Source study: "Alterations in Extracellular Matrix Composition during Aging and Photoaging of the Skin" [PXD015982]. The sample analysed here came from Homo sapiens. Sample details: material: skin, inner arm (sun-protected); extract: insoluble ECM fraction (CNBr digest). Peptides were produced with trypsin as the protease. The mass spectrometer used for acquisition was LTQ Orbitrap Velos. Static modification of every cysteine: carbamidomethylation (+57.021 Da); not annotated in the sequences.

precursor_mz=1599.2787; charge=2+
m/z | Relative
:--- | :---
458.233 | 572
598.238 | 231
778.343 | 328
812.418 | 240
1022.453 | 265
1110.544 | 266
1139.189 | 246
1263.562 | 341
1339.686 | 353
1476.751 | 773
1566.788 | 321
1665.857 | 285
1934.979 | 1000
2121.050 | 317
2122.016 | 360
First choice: GPSGPP[+15.9949]GPDGNKGEP[+15.9949]GVVGAVGTAGPSGPSGLPGER [very low]
Measured neutral mass: 3196.543 Da
Interpreted peaks: 1934.979: y22, 458.233: y4, 1339.686: y15, 1263.562: b14, 778.343: b9, 1566.788: y18, 2121.050: y24, 1665.857: y19, 1110.544: y12, 812.418: y8